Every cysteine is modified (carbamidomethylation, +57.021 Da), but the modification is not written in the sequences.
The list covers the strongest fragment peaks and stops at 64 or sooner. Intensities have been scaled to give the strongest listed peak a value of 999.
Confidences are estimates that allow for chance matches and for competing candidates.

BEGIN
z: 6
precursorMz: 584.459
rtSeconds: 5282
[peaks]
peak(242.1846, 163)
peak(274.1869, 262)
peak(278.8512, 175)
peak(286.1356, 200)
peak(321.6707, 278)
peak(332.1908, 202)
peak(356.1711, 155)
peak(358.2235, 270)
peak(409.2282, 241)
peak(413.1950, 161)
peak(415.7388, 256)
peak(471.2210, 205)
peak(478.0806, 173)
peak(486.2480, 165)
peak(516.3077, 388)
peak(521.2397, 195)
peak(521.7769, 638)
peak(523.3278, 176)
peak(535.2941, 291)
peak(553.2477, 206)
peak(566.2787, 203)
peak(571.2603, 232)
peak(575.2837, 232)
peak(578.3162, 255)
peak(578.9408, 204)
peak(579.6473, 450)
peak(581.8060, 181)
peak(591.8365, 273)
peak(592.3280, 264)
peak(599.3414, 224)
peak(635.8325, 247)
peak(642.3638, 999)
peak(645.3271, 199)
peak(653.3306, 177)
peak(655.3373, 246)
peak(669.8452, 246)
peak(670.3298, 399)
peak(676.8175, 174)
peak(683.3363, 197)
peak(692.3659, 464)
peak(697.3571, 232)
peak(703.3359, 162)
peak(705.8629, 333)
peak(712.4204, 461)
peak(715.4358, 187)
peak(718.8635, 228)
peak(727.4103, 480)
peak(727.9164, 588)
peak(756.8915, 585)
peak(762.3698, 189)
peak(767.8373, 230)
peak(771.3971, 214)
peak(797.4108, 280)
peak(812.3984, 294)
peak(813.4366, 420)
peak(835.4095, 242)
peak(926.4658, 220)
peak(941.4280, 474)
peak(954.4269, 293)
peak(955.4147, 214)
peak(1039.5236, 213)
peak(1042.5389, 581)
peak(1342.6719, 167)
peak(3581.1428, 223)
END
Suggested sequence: FAHTNVESLVKEYDDNGEGITLFRPSHLANK
Confidence: 0.90
Mods: none | Calculated monoisotopic mass: 3500.7324 Da | Explained intensity: 25%
Matched peaks: 286.1356 b5²⁺ | 332.1908 y3 | 356.1711 b3 | 535.2941 y9²⁺ | 553.2477 b5-H2O | 571.2603 b5 | 591.8365 y10²⁺ | 642.3638 y11²⁺ | 669.8452 b12-NH3²⁺ | 670.3298 b6 | 727.4103 y13²⁺ | 727.9164 y13²⁺ 13C | 926.4658 y17-NH3²⁺

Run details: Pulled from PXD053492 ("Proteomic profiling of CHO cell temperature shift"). The sample was taken from Cricetulus griseus. Sample conditions: strain: CHO-K1 (monoclonal antibody producing); material: cells; medium: SFM-II; treatment: 37 °C (no shift). Protease used: trypsin. Spectra were acquired by HCD fragmentation; the instrument was Orbitrap Eclipse.